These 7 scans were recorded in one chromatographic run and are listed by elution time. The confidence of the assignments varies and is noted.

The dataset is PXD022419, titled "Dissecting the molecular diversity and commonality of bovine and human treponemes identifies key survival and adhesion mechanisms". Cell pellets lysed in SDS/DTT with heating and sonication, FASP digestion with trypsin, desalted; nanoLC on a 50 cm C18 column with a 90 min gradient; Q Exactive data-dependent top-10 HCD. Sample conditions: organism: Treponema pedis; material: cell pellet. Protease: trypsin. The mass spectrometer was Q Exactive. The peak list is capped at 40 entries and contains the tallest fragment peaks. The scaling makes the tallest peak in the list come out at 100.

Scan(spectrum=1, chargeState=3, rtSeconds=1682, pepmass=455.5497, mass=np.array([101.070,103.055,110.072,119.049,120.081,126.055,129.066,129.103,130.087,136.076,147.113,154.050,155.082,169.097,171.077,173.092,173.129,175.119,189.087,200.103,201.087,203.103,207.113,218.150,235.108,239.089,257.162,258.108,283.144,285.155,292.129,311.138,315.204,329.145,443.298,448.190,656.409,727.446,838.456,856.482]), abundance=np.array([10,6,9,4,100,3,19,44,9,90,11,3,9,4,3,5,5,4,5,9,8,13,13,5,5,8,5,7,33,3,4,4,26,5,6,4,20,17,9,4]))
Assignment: SEEELTASFHSK
Estimated probability: 0.30
Neutral mass: 1363.627 Da
Assigned peaks:
  120.081 F immonium
  129.103 y1-H2O
  147.113 y1
  110.072 H immonium
  130.087 y1-NH3
  189.087 a2
Likely co-fragmented peptide: FYAGAEAGGVKPAK [z=3] - y2 218.150, b2 311.138, y3 315.204, y4 443.298, y7 656.409, y8 727.446

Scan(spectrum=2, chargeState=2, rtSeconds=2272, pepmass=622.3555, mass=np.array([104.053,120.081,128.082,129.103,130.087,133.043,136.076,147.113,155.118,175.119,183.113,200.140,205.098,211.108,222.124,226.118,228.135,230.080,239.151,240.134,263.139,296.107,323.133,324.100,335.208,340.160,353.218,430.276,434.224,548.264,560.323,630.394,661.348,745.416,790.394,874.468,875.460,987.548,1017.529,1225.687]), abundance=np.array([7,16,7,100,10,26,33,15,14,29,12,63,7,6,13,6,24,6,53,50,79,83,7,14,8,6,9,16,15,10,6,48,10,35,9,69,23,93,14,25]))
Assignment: QKIEDSIAALR
Estimated probability: 0.99
Monoisotopic mass: 1242.6932 Da
Matched intensity: 37%
Neutral mass: 1242.696 Da
Assigned peaks:
  987.548 y9
  874.468 y8
  239.151 b2-H2O
  240.134 b2-NH3
  630.394 y6
  745.416 y7
  175.119 y1
  430.276 y4
  353.218 b3-NH3

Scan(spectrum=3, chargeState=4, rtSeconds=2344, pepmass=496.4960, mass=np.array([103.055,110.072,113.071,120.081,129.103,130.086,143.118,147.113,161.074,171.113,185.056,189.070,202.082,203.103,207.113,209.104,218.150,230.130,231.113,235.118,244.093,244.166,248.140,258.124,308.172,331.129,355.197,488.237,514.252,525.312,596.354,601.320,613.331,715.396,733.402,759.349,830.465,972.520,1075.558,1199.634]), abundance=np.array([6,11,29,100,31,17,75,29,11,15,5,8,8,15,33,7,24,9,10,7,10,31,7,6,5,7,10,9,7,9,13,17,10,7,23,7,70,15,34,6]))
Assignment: none found
Neutral mass: 1981.955 Da

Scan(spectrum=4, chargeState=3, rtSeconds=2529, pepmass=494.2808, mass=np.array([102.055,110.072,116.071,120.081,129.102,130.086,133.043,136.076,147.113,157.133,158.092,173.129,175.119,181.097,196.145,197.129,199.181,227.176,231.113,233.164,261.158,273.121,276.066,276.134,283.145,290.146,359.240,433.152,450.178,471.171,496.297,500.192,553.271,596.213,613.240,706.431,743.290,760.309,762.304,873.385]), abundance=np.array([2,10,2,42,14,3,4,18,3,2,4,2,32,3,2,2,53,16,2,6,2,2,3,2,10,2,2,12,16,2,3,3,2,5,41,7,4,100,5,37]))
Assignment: KLEFEQPLHAIR
Estimated probability: 0.50
Neutral mass: 1479.821 Da
Assigned peaks:
  120.081 F immonium
  175.119 y1
  110.072 H immonium
  706.431 y6
  158.092 y1-NH3
  496.297 y4
  102.055 E immonium
  359.240 y3

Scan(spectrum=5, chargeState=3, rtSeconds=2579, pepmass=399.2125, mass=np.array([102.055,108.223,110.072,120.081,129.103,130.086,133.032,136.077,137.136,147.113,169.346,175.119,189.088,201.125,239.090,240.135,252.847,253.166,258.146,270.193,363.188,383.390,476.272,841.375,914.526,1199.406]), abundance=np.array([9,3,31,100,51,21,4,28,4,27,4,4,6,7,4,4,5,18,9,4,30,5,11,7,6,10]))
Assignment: no reliable match
Neutral mass: 1194.616 Da

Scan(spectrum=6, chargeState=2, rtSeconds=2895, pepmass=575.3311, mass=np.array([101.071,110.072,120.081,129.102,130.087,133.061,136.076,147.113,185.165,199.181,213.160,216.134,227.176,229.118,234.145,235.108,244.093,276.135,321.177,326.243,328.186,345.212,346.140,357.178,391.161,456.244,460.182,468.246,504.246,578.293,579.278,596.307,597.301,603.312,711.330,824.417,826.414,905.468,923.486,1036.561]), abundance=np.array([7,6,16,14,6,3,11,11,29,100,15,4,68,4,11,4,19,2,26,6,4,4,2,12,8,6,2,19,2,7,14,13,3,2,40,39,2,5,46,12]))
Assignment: unassigned
Neutral mass: 1148.648 Da

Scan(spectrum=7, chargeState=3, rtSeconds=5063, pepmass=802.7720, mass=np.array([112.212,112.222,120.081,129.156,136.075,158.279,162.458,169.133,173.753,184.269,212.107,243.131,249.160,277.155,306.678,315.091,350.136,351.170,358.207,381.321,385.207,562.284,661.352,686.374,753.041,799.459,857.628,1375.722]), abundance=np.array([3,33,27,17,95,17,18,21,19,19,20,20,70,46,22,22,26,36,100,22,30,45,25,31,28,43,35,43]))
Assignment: LYADVVILADGVNSLLAQSIGM(ox)K
Estimated probability: 0.60
Neutral mass: 2405.294 Da
Assigned peaks:
  136.075 Y immonium
  249.160 a2
  277.155 b2
  562.284 b5
  351.170 y3
  385.207 ADVV internal
  350.136 YAD internal
  661.352 b6